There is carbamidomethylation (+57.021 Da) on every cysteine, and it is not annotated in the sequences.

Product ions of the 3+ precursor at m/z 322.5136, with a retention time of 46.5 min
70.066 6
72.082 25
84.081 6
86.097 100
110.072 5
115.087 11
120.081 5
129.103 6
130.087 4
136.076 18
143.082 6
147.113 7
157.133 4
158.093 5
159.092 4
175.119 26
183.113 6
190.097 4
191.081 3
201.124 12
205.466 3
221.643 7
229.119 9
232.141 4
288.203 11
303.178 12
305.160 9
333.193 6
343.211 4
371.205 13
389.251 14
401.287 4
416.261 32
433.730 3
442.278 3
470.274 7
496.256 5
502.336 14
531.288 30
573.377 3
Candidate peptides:
1) VRDVYWK (confidence 99%)
Modifications: none
Chemical formula: C46H68N12O11
Monoisotopic mass: 964.5131 Da
Matched intensity: 25%
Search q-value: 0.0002
From protein: Splicing factor 3B subunit 1 (SF3B1, O75533)
Location: 1261-1267
Taxon: Homo sapiens
Residues the ladder does not order: R2-D3
Matched peaks:
| m/z | ion |
|---|---|
| 72.082 | imm(V) |
| 84.081 | imm(K-NH3) |
| 129.103 | y1-H2O |
| 130.087 | y1-NH3 |
| 136.076 | imm(Y) |
| 147.113 | y1 |
| 159.092 | imm(W) |
| 333.193 | y2 |
| 343.211 | a3 |
| 371.205 | b3 |
| 433.730 | y6 2+ |
| 442.278 | a4 |
| 470.274 | b4 |
| 496.256 | y3 |

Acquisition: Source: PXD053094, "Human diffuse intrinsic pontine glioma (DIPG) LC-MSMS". Sample from Homo sapiens. Experimental condition: material: anti-Flag immunoprecipitate from whole-cell lysate; extract: Flag affinity pull-down, SDS-PAGE gel bands. Protease used: trypsin. These are HCD spectra acquired on Q Exactive HF.